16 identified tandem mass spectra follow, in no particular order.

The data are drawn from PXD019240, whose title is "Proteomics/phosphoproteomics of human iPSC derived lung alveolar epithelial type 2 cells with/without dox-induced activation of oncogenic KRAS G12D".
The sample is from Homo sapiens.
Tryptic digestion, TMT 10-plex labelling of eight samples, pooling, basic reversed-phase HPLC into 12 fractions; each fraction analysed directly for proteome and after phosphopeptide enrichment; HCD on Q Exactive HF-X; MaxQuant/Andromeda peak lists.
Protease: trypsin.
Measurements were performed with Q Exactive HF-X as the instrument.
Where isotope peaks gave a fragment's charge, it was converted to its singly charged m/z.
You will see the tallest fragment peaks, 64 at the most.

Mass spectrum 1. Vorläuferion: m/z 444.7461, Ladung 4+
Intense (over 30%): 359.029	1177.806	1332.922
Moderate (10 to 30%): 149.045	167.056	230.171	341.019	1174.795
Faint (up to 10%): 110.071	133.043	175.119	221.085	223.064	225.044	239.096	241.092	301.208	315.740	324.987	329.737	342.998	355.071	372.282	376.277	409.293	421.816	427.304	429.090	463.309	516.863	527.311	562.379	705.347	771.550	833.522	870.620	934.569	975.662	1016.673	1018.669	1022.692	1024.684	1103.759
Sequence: (tmt)-VDTC(cam)HTPFGK(tmt)R
Chance of being right: 90%
Close rivals: none
Molecular formula: C72[13C]8H128N20[15N]2O21S
Protein match: DNA mismatch repair protein Msh6 (MSH6, P52701)
Order not fixed by the main ion series: V1-C4, P7-K10
Identified fragments:
* 175.119 = y1
* 833.522 = y5
* 934.569 = y6
* 705.347 = b4
* 527.311 = b3-H2O
* 110.071 = imm(H)
* 133.043 = imm(C(cam))
* 230.171 = whole tag

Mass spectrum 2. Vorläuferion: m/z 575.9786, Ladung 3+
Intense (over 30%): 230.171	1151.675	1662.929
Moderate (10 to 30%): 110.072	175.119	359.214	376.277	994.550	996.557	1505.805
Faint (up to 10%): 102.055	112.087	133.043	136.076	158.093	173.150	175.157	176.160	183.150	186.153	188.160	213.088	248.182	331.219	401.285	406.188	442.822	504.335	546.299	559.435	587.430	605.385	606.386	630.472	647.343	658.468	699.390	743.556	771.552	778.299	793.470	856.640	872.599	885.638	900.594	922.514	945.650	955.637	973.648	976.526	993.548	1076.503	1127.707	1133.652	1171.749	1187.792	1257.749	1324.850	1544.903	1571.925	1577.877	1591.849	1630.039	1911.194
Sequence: (tmt)-K(tmt)ALLM(ox)C(cam)EAC(cam)R
Chance of being right: 90%
Close rivals: none
Molecular formula: C66[13C]8H130N18[15N]2O20S3
Protein match: Replication factor C subunit 3 (RFC3, P40938)
Order not fixed by the main ion series: M5-E7, A8-C9
Identified fragments:
* 175.119 = y1
* 406.188 = y3
* 587.430 = b1
* 658.468 = b2
* 771.552 = b3
* 442.822 = b4^2+
* 158.093 = y1-NH3
* 778.299 = y6-CH4SO
* 1127.707 = b6-CH4SO
* 559.435 = a1
* 630.472 = a2
* 743.556 = a3
* 102.055 = imm(E)
* 112.087 = imm(R-NH3)
* 133.043 = imm(C(cam))
* 230.171 = whole tag

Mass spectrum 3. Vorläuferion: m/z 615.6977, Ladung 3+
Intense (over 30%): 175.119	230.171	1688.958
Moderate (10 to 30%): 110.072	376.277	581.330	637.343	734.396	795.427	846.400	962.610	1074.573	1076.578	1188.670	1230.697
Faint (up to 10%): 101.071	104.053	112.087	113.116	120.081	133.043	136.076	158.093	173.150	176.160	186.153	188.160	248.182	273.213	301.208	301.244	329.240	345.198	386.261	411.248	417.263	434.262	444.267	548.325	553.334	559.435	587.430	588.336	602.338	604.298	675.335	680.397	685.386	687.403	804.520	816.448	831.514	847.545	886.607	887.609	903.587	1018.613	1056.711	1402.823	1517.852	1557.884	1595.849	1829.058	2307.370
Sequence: (tmt)-VDC(cam)ANGIGALK(tmt)LR
Chance of being right: 90%
Close rivals: none
Molecular formula: C74[13C]8H143N21[15N]2O22S
Protein match: Phosphoacetylglucosamine mutase (PGM3, O95394)
Order not fixed by the main ion series: G8-K11
Identified fragments:
* 175.119 = y1
* 886.607 = y6
* 1056.711 = y8
* 329.240 = b1
* 444.267 = b2
* 604.298 = b3
* 675.335 = b4
* 846.400 = b6
* 1557.884 = b11
* 158.093 = y1-NH3
* 301.244 = a1
* 112.087 = imm(R-NH3)
* 133.043 = imm(C(cam))
* 230.171 = whole tag

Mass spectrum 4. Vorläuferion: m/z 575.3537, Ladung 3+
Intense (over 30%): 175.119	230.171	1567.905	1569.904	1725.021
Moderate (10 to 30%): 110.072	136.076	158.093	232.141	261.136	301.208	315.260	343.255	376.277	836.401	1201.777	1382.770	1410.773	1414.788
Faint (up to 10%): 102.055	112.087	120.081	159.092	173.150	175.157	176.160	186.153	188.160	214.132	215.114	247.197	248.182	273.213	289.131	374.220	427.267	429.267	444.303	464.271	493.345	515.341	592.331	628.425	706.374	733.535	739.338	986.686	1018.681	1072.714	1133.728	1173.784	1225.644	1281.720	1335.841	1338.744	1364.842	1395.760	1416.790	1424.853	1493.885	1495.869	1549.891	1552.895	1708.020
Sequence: (tmt)-AYQNWVK(tmt)K(tmt)
Chance of being right: 90%
Close rivals: none
Molecular formula: C73[13C]12H133N16[15N]3O18
Protein match: Endothelin-converting enzyme 1 (ECE1, P42892)
Order not fixed by the main ion series: W5-V6
Identified fragments:
* 376.277 = y1
* 733.535 = y2
* 1018.681 = y4
* 301.208 = b1
* 464.271 = b2
* 592.331 = b3
* 706.374 = b4
* 273.213 = a1
* 136.076 = imm(Y)
* 159.092 = imm(W)
* 230.171 = whole tag

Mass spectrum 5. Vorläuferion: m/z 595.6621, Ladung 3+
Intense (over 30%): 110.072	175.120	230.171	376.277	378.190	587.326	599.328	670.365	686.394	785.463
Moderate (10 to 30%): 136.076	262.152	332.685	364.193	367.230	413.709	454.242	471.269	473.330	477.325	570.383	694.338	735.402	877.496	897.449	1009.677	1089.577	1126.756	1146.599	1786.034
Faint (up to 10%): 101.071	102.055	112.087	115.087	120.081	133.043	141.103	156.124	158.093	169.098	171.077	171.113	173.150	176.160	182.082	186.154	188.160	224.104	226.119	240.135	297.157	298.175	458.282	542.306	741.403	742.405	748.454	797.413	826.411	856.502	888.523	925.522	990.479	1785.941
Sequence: (tmt)-EVEVVASTAAGAPAQR
Chance of being right: 99%
Close rivals: none
Molecular formula: C73[13C]4H130N21[15N]O26
Protein match: KN motif and ankyrin repeat domain-containing protein 2 (KANK2, Q63ZY3)
Order not fixed by the main ion series: E1-V2, S7-T8, P13-Q15
Identified fragments:
* 175.120 = y1
* 471.269 = y4
* 542.306 = y5
* 599.328 = y6
* 670.365 = y7
* 741.403 = y8
* 458.282 = b2
* 587.326 = b3
* 686.394 = b4
* 785.463 = b5
* 856.502 = b6
* 158.093 = y1-NH3
* 454.242 = y4-NH3
* 925.522 = b7-H2O
* 226.119 = internal GAP
* 240.135 = internal APA
* 297.157 = internal PAQ
* 101.071 = imm(Q)
* 102.055 = imm(E)
* 112.087 = imm(R-NH3)
* 230.171 = whole tag

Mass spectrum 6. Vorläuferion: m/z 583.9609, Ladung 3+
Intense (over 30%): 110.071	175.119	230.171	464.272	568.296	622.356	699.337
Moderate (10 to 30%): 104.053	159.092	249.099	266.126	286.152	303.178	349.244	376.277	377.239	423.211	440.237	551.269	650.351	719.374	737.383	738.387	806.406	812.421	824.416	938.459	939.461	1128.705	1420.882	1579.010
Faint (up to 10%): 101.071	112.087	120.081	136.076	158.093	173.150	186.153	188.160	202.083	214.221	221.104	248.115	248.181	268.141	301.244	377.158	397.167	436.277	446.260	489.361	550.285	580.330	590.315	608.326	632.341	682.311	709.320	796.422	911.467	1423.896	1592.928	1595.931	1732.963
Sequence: (tmt)-FSWSSNLMQHQR
Chance of being right: 99%
Close rivals: none
Molecular formula: C74[13C]4H117N22[15N]O21S
Protein match: Zinc finger protein 787 (ZNF787, Q6DD87)
Order not fixed by the main ion series: none
Identified fragments:
* 175.119 = y1
* 303.178 = y2
* 440.237 = y3
* 568.296 = y4
* 699.337 = y5
* 812.421 = y6
* 377.239 = b1
* 464.272 = b2
* 650.351 = b3
* 737.383 = b4
* 824.416 = b5
* 938.459 = b6
* 158.093 = y1-NH3
* 286.152 = y2-NH3
* 423.211 = y3-NH3
* 550.285 = y4-H2O
* 551.269 = y4-NH3
* 682.311 = y5-NH3
* 446.260 = b2-H2O
* 632.341 = b3-H2O
* 719.374 = b4-H2O
* 806.406 = b5-H2O
* 349.244 = a1
* 436.277 = a2
* 622.356 = a3
* 796.422 = a5
* 202.083 = internal SN
* 266.126 = internal QH
* 397.167 = internal MQH
* 101.071 = imm(Q)
* 104.053 = imm(M)
* 110.071 = imm(H)
* 112.087 = imm(R-NH3)
* 120.081 = imm(F)
* 159.092 = imm(W)
* 230.171 = whole tag

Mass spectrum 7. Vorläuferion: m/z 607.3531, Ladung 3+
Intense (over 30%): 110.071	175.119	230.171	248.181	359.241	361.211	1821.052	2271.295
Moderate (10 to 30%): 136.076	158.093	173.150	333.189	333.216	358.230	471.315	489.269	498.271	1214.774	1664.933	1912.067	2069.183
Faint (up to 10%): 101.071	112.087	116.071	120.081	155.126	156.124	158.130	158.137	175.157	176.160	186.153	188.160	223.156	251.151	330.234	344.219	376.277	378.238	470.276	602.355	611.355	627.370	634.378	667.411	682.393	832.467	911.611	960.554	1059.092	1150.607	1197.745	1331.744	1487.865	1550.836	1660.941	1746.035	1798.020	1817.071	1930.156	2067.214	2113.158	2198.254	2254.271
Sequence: (tmt)-QLYLNPK(tmt)GDSAR
Chance of being right: 90%
Close rivals: none
Molecular formula: C75[13C]8H136N20[15N]2O23
Protein match: Condensin complex subunit 1 (NCAPD2, Q15021)
Order not fixed by the main ion series: L4-D9, S10-A11
Identified fragments:
* 175.119 = y1
* 333.189 = y3
* 358.230 = b1
* 471.315 = b2
* 634.378 = b3
* 1487.865 = b9
* 158.093 = y1-NH3
* 330.234 = a1
* 101.071 = imm(Q)
* 112.087 = imm(R-NH3)
* 136.076 = imm(Y)
* 230.171 = whole tag

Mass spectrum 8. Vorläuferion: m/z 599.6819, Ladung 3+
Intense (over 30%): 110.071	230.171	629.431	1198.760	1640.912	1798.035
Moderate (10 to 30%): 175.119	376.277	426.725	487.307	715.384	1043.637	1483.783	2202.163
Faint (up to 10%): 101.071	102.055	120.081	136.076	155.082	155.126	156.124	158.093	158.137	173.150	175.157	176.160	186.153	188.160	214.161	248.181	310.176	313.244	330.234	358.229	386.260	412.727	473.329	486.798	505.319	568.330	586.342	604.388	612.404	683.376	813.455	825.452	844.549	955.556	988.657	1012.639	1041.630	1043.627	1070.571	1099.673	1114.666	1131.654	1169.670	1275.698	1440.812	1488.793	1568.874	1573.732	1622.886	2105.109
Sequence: (tmt)-QQK(tmt)EAAC(cam)FK(tmt)
Chance of being right: 90%
Close rivals: none
Molecular formula: C71[13C]12H136N17[15N]3O21S
Protein match: Targeting protein for Xklp2 (TPX2, Q9ULW0)
Order not fixed by the main ion series: Q2-E4, C7-F8
Identified fragments:
* 376.277 = y1
* 683.376 = y3
* 825.452 = y5
* 358.229 = b1
* 486.798 = b4^2+
* 1043.627 = b5
* 1114.666 = b6
* 955.556 = b4-NH3
* 330.234 = a1
* 101.071 = imm(Q)
* 102.055 = imm(E)
* 120.081 = imm(F)
* 230.171 = whole tag

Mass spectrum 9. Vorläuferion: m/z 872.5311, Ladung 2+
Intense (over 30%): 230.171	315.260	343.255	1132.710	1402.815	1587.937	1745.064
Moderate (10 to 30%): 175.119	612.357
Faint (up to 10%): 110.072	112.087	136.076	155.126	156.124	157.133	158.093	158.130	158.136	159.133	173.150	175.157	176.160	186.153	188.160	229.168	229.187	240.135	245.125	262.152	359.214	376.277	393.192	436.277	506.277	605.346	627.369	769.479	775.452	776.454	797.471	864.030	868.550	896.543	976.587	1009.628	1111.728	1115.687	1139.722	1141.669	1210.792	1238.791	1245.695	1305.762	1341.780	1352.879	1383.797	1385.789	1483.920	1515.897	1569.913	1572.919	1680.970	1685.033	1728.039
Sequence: (tmt)-LPGDK(tmt)GLVLMSR
Chance of being right: 99%
Close rivals: none
Molecular formula: C72[13C]8H140N18[15N]2O20S
Protein match: Calnexin (CANX, P27824)
Order not fixed by the main ion series: P2-D4, G6-L7
Identified fragments:
* 175.119 = y1
* 262.152 = y2
* 393.192 = y3
* 506.277 = y4
* 605.346 = y5
* 775.452 = y7
* 1132.710 = y8
* 343.255 = b1
* 612.357 = b4
* 1139.722 = b7
* 1238.791 = b8
* 158.093 = y1-NH3
* 245.125 = y2-NH3
* 1115.687 = y8-NH3
* 1383.797 = y11-H2O
* 315.260 = a1
* 1111.728 = a7
* 1210.792 = a8
* 627.369 = internal PGDK(tmt)
* 797.471 = internal PGDK(tmt)GL
* 112.087 = imm(R-NH3)
* 230.171 = whole tag

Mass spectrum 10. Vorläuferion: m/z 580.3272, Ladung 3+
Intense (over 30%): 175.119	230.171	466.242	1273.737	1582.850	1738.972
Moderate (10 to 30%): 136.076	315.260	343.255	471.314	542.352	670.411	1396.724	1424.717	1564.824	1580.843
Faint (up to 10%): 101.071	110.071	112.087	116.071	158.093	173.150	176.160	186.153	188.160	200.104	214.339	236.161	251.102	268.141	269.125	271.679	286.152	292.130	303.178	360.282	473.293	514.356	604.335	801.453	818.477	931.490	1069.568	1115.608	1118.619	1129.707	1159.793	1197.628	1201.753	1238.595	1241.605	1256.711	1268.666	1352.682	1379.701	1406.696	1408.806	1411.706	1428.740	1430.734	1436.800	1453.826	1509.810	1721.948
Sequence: (tmt)-LQAQMK(tmt)DYQR
Chance of being right: 99%
Close rivals: none
Molecular formula: C70[13C]8H129N19[15N]2O21S
Protein match: Myosin-10 (MYH10, P35580)
Order not fixed by the main ion series: K6-D7
Identified fragments:
* 175.119 = y1
* 303.178 = y2
* 466.242 = y3
* 1069.568 = y6
* 1197.628 = y7
* 1268.666 = y8
* 1396.724 = y9
* 343.255 = b1
* 471.314 = b2
* 542.352 = b3
* 670.411 = b4
* 801.453 = b5
* 1273.737 = b7
* 1436.800 = b8
* 158.093 = y1-NH3
* 286.152 = y2-NH3
* 1379.701 = y9-NH3
* 1256.711 = b7-NH3
* 315.260 = a1
* 514.356 = a3
* 1408.806 = a8
* 1738.972 = p
* 604.335 = internal MK(tmt)D
* 101.071 = imm(Q)
* 112.087 = imm(R-NH3)
* 136.076 = imm(Y)
* 230.171 = whole tag

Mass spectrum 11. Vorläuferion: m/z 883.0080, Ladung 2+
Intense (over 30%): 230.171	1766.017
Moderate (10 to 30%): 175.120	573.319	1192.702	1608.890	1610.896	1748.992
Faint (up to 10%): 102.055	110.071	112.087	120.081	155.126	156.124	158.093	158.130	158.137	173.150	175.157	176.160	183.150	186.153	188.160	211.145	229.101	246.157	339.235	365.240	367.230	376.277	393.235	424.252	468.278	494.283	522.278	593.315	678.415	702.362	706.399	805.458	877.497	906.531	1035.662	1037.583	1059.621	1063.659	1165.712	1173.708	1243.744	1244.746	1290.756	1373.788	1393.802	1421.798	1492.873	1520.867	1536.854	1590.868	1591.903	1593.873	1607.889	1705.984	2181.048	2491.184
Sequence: (tmt)-YEALK(tmt)EPMVAR
Chance of being right: 99%
Close rivals: none
Molecular formula: C74[13C]8H135N17[15N]2O21S
Protein match: Spectrin alpha chain, non-erythrocytic 1 (SPTAN1, Q13813)
Order not fixed by the main ion series: P7-V9
Identified fragments:
* 175.120 = y1
* 246.157 = y2
* 573.319 = y5
* 702.362 = y6
* 1059.621 = y7
* 1243.744 = y9
* 393.235 = b1
* 522.278 = b2
* 593.315 = b3
* 706.399 = b4
* 1063.659 = b5
* 1192.702 = b6
* 158.093 = y1-NH3
* 365.240 = a1
* 494.283 = a2
* 1035.662 = a5
* 102.055 = imm(E)
* 112.087 = imm(R-NH3)
* 230.171 = whole tag
* 1244.746 = y9 isotope

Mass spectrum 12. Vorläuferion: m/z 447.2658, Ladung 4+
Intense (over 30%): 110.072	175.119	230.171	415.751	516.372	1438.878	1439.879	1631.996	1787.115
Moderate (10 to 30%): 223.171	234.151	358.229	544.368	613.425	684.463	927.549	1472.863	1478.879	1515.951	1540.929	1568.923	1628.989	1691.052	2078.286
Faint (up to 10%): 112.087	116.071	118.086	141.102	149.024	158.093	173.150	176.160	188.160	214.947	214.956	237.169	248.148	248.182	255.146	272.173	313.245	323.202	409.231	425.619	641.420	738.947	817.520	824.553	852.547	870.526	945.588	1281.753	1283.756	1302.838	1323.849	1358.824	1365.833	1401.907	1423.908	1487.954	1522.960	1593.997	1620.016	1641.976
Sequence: (tmt)-QHK(tmt)NK(tmt)DETV
Chance of being right: 90%
Close rivals: none
Molecular formula: C69[13C]12H135N18[15N]3O23
Protein match: Pre-mRNA-splicing factor 38B (PRPF38B, Q5VTL8)
Order not fixed by the main ion series: N4-K5, E7-T8
Identified fragments:
* 118.086 = y1
* 358.229 = b1
* 248.148 = b2^2+
* 852.547 = b3
* 1323.849 = b5
* 1438.878 = b6
* 824.553 = a3
* 110.072 = imm(H)
* 230.171 = whole tag
* 1439.879 = b6 isotope

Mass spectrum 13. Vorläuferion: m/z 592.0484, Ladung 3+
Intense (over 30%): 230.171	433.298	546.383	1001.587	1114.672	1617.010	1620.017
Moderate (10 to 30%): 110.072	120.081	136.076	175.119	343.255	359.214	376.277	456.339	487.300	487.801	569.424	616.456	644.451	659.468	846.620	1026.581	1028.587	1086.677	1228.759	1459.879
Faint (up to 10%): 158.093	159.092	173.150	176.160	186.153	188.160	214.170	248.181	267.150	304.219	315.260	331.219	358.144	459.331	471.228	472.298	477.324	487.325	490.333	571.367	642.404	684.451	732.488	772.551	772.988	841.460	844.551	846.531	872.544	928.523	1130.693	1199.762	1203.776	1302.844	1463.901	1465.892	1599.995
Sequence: (tmt)-EIVLEDLK(tmt)K(tmt)
Chance of being right: 90%
Close rivals: none
Molecular formula: C73[13C]12H147N14[15N]3O22
Protein match: RB1-inducible coiled-coil protein 1 (RB1CC1, Q8TDY2)
Order not fixed by the main ion series: E5-D6, L7-K8
Identified fragments:
* 376.277 = y1
* 846.620 = y3
* 1203.776 = y6
* 1302.844 = y7
* 359.214 = b1
* 472.298 = b2
* 571.367 = b3
* 684.451 = b4
* 928.523 = b6
* 331.219 = a1
* 230.171 = whole tag
Probable co-eluting peptide: (tmt)-GK(tmt)PMELIIGK(tmt) [z=3] - y2 433.298, y3 546.383, b2 644.451, y4 659.468, y5 772.551, b4 872.544, b5 1001.587, b6 1114.672

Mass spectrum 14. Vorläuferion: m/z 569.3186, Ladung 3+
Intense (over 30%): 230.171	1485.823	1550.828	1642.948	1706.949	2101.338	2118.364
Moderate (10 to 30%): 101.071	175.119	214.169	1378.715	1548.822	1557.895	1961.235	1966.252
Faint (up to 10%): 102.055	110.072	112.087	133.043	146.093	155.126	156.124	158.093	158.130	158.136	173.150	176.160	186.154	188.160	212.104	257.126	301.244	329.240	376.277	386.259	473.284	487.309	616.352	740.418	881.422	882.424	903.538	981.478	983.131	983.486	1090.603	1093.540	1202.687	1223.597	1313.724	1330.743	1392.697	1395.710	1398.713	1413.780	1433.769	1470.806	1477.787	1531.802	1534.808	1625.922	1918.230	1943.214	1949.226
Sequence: (tmt)-VGTEC(cam)GNQK(tmt)VR
Chance of being right: 90%
Close rivals: none
Molecular formula: C65[13C]8H126N20[15N]2O22S
Protein match: Filamin-A (FLNA, P21333)
Order not fixed by the main ion series: C5-V10
Identified fragments:
* 175.119 = y1
* 1090.603 = y7
* 329.240 = b1
* 386.259 = b2
* 487.309 = b3
* 616.352 = b4
* 158.093 = y1-NH3
* 301.244 = a1
* 101.071 = imm(Q)
* 102.055 = imm(E)
* 112.087 = imm(R-NH3)
* 133.043 = imm(C(cam))
* 230.171 = whole tag

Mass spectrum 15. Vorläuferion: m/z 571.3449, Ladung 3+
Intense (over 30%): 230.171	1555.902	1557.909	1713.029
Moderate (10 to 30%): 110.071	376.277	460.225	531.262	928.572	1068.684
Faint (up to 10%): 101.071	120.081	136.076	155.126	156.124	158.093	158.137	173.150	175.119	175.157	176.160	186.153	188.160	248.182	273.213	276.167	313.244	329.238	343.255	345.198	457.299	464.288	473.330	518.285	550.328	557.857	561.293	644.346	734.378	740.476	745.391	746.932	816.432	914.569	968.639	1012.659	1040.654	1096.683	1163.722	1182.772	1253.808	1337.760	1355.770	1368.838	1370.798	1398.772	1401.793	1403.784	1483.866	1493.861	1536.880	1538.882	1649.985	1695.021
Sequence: (tmt)-DDAITAYK(tmt)K(tmt)
Chance of being right: 90%
Close rivals: none
Molecular formula: C69[13C]12H133N14[15N]3O22
Protein match: Polymerase delta-interacting protein 3 (POLDIP3, Q9BY77)
Order not fixed by the main ion series: Y7-K8
Identified fragments:
* 376.277 = y1
* 1068.684 = y5
* 345.198 = b1
* 460.225 = b2
* 531.262 = b3
* 644.346 = b4
* 745.391 = b5
* 816.432 = b6
* 136.076 = imm(Y)
* 230.171 = whole tag

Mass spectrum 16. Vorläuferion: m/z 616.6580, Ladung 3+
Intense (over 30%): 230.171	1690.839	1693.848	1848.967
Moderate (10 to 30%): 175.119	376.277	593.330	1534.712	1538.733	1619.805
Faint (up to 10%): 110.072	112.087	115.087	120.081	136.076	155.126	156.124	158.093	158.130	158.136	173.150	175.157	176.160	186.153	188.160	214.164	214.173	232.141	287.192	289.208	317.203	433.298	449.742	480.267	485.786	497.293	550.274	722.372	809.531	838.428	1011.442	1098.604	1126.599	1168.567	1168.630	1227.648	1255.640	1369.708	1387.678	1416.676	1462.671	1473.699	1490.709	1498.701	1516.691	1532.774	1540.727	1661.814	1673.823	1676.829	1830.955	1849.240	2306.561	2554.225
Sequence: (tmt)-SYK(tmt)C(cam)EEC(cam)GK(tmt)
Chance of being right: 90%
Close rivals: none
Molecular formula: C70[13C]12H133N16[15N]3O24S2
Order not fixed by the main ion series: C4-E5
Identified fragments:
* 376.277 = y1
* 433.298 = y2
* 593.330 = y3
* 722.372 = y4
* 1011.442 = y6
* 317.203 = b1
* 480.267 = b2
* 1126.599 = b5
* 1255.640 = b6
* 289.208 = a1
* 809.531 = a3
* 1098.604 = a5
* 1227.648 = a6
* 136.076 = imm(Y)
* 230.171 = whole tag